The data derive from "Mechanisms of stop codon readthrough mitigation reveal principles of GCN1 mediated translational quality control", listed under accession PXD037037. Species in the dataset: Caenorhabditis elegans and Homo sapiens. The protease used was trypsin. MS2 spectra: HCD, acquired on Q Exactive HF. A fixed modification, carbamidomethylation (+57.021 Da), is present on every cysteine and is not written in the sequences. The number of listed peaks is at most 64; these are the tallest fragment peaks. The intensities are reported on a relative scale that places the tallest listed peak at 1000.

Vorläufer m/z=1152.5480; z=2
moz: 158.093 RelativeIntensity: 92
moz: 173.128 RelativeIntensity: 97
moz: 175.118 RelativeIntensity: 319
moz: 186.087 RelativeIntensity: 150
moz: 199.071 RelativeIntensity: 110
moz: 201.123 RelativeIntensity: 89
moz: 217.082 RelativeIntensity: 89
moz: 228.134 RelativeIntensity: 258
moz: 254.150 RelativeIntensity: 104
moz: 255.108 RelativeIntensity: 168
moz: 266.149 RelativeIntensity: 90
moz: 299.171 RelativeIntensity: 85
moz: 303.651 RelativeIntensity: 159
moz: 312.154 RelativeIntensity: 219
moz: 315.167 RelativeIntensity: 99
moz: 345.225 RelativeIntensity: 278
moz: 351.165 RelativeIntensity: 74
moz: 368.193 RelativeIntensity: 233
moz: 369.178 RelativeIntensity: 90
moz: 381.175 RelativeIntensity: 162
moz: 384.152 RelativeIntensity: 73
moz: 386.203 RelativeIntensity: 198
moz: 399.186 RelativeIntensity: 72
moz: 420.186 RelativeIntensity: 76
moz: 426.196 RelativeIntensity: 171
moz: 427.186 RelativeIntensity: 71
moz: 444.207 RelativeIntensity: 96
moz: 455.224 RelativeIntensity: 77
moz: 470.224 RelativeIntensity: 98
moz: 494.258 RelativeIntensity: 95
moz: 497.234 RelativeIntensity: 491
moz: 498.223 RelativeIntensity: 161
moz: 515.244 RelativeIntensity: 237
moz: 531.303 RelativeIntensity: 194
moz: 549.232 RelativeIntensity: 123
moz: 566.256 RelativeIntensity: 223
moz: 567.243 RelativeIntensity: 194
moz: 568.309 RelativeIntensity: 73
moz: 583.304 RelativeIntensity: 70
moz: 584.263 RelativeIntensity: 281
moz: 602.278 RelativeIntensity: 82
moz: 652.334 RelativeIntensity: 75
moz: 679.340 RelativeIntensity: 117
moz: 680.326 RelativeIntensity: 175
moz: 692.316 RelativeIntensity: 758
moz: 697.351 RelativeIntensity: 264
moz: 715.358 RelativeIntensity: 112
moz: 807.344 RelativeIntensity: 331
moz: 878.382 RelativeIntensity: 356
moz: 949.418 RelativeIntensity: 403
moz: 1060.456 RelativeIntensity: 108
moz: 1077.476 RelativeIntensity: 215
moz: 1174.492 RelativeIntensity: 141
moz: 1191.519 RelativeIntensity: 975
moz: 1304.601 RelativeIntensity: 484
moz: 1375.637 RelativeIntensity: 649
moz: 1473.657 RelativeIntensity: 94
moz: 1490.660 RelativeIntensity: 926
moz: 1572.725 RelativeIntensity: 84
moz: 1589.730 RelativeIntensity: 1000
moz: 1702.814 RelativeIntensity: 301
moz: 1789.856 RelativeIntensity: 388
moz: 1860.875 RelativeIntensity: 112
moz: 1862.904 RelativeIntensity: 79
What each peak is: no ion series assigned
Proposed peptides: unassigned
Observed mass: 2303.081 Da